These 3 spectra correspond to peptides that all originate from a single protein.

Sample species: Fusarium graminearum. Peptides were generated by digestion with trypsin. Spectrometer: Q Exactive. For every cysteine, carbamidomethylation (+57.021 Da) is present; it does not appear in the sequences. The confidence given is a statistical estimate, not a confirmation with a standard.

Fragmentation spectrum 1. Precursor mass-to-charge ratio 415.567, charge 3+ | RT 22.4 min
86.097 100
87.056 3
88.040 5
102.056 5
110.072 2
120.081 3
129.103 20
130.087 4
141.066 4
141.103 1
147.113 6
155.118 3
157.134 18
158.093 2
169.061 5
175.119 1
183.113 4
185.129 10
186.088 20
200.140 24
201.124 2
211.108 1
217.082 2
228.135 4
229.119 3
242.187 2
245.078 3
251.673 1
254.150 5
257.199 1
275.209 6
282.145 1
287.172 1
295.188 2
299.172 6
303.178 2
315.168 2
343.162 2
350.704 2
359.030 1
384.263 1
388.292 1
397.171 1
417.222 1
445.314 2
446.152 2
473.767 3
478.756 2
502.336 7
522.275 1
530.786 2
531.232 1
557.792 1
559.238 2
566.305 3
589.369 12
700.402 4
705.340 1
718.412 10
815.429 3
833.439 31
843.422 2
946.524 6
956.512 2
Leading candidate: IANIDESGGLKK - very strong
Marked peaks: 147.113 y1, 275.209 y2, 388.292 y3, 445.314 y4, 502.336 y5, 251.673 y5++, 589.369 y6, 295.188 y6++, 718.412 y7, 833.439 y8, 417.222 y8++, 946.524 y9, 473.767 y9++, 530.786 y10++, 566.305 y11++, 185.129 b2, 299.172 b3, 129.103 y1-H2O, 130.087 y1-NH3, 257.199 y2-H2O, 700.402 y7-H2O, 350.704 y7-H2O++, 815.429 y8-H2O, 522.275 y10-NH3++, 557.792 y11-NH3++, 282.145 b3-NH3, 157.134 a2, 158.093 AN-CO internal, 186.088 AN internal, 200.140 NI-CO internal, 201.124 ID-CO internal, 217.082 ES internal, 228.135 NI internal, 229.119 ID internal, 242.187 LK internal, 245.078 DE internal, 315.168 SGGL internal, 343.162 NID internal, 86.097 immonium L/I, 87.056 immonium N, 88.040 immonium D, 102.056 immonium E

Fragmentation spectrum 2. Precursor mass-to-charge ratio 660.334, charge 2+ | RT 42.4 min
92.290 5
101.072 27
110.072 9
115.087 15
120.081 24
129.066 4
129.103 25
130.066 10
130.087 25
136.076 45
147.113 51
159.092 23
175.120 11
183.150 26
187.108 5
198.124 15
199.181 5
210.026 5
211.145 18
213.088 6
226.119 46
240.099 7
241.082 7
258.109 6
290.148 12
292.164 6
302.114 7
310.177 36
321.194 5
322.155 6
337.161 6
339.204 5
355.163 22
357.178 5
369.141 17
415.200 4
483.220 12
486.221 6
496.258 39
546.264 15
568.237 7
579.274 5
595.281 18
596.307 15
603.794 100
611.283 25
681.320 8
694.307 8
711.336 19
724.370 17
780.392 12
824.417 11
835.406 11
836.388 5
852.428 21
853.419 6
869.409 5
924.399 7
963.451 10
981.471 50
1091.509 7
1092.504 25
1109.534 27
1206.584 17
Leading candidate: LPQEQLDWYK - very strong
Marked peaks: 147.113 y1, 310.177 y2, 496.258 y3, 611.283 y4, 724.370 y5, 852.428 y6, 981.471 y7, 1109.534 y8, 1206.584 y9, 603.794 y9++, 211.145 b2, 339.204 b3, 596.307 b5, 824.417 b7, 129.103 y1-H2O, 130.087 y1-NH3, 292.164 y2-H2O, 835.406 y6-NH3, 963.451 y7-H2O, 1091.509 y8-H2O, 1092.504 y8-NH3, 546.264 y8-H2O++, 595.281 y9-NH3++, 321.194 b3-H2O, 579.274 b5-NH3, 183.150 a2, 198.124 PQ-CO internal, 226.119 PQ internal, 240.099 QE-H2O internal, 258.109 QE internal, 302.114 DW internal, 355.163 PQE internal, 357.178 QLD internal, 415.200 LDW internal, 483.220 PQEQ internal, 486.221 EQLD internal, 711.336 PQEQLD internal, 101.072 immonium Q, 136.076 immonium Y, 159.092 immonium W

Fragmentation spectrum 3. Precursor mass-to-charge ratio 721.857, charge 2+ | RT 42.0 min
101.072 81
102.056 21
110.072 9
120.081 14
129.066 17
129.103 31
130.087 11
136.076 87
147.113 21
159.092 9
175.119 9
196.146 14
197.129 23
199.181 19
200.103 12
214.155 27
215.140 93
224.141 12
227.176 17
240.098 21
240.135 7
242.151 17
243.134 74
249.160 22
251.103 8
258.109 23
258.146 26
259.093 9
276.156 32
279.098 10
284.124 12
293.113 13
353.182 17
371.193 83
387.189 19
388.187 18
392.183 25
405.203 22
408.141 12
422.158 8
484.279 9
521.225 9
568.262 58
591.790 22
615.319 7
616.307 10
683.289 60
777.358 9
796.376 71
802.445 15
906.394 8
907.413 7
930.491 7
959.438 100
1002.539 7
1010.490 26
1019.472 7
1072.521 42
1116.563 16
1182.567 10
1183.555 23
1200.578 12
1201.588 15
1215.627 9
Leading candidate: LEQLYLDYEEK - very strong
Marked peaks: 147.113 y1, 276.156 y2, 405.203 y3, 568.262 y4, 683.289 y5, 796.376 y6, 959.438 y7, 1072.521 y8, 1200.578 y9, 243.134 b2, 371.193 b3, 484.279 b4, 129.103 y1-H2O, 130.087 y1-NH3, 258.146 y2-H2O, 387.189 y3-H2O, 1182.567 y9-H2O, 1183.555 y9-NH3, 591.790 y9-H2O++, 353.182 b3-H2O, 215.140 a2, 214.155 QL-CO internal, 240.098 EQ-H2O internal, 242.151 QL internal, 251.103 DY-CO internal, 258.109 EQ internal, 259.093 EE internal, 279.098 DY internal, 293.113 YE internal, 392.183 YLD internal, 408.141 DYE internal, 422.158 YEE internal, 521.225 LDYE internal, 101.072 immonium Q, 102.056 immonium E, 136.076 immonium Y, 1201.588 y9 13C

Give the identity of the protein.
Farnesyl pyrophosphate synthase ERG20 (ERG20, V6RG22, Gibberella zeae).

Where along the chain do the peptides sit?
LPQEQLDWYK (30-39), LEQLYLDYEEK (302-312), IANIDESGGLKK (321-332).

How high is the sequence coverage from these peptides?
Coverage 10% (33/347 residues).